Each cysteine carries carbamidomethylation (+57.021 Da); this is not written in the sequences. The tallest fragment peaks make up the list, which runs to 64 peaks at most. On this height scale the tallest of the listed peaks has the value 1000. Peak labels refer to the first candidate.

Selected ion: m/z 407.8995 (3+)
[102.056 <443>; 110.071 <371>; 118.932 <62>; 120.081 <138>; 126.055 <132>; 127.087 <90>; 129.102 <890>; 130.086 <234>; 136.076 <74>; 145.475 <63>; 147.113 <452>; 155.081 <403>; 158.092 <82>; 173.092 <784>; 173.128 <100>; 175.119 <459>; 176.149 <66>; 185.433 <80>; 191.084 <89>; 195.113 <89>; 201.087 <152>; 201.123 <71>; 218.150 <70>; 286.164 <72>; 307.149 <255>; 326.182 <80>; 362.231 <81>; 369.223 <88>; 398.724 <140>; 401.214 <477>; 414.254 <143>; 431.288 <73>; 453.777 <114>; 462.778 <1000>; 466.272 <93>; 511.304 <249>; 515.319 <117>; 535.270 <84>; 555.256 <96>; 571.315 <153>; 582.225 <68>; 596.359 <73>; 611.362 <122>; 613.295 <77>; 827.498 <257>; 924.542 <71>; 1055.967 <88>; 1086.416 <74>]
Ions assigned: 147.113 is y1 +K, 218.150 is y2 +A, 515.319 is y5 +PTV, 827.498 is y8 +PSK, 414.254 is y8^2, 924.542 is y9 +P, 462.778 is y9^2, 511.304 is y10^2 +P, 201.087 is b2 +AE, 129.102 is y1-H2O, 130.086 is y1-NH3, 201.123 is y2-NH3, 453.777 is y9-H2O^2, 173.092 is a2, 102.056 is E immonium
Assignment: AEPPPSKPTVAK
Confidence in the match: 99%
Modifications: none
Chemical formula: C55H92N14O17
Matched intensity: 53%
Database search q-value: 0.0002
Neutral mass: 1220.677 Da
Residues the ladder does not order: A1-E2, P5-K7, P8-V10

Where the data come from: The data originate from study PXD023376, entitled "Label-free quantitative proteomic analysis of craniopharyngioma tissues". The biological source of the sample is Homo sapiens. Label-free proteomic comparison of the two craniopharyngioma subtypes, adamantinomatous (ACP) and papillary (PCP), using frozen tumor tissue. Six ACP and six PCP tumors were each analysed by single-run LC-MS/MS to find subtype-associated protein changes. Conditions of this sample: material: tumor tissue; clinical group: adamantinomatous craniopharyngioma. Protease used: trypsin. Note that the data were acquired on Q Exactive Plus with HCD fragmentation.